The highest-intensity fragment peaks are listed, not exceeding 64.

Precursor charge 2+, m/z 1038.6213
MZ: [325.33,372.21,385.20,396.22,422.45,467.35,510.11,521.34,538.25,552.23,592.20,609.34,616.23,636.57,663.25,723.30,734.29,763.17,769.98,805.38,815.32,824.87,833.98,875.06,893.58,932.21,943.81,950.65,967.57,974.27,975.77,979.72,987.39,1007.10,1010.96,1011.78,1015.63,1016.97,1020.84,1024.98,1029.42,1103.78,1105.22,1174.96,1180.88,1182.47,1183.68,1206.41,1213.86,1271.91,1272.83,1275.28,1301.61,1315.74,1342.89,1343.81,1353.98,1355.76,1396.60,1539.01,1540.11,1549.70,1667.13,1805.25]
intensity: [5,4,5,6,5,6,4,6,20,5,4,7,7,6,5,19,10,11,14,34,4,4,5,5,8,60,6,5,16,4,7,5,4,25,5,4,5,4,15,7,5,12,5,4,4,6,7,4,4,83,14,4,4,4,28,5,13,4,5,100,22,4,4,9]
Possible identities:
1) AAAPVGAPVAPAPIGLPVAALPR: near certain
Modifications: none
Molecular formula: C97H162N26O24
Monoisotopic mass: 2075.2255 Da
Precursor mass error: +1.2 ppm
Share of listed intensity explained: 70%
Protein: Ribosome production factor 1 (PAPYR_6219, A0ABQ8UI52)
Residues: 465-487
Precursor neutral mass: 2075.228 Da
Residues the ladder does not order: P4-V5, P8-V9, P13-I14, G15-L16, P17-A20, P22-R23
Assigned peaks:
ion	m/z
y3	385.20
b6	467.35
b7	538.25
y6-NH3	609.34
y13^2+	636.57
y7	723.30
b9	734.29
y16^2+	769.98
b10	805.38
y18^2+	833.98
y9	893.58
y20^2+	932.21
y21^2+	967.57
y11	1103.78
y12	1174.96
b14	1183.68
y13	1271.91
y13 M+1	1272.83
y14	1342.89
y14 M+1	1343.81
b16	1353.98
y16	1539.01
y16 M+1	1540.11
y18	1667.13
b21	1805.25

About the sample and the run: The sample was taken from Paratrimastix pyriformis. Protein cleavage by trypsin. Recorded with CID fragmentation (instrument: Orbitrap Fusion). Low-resolution MS/MS; allow 0.5 m/z on fragment masses.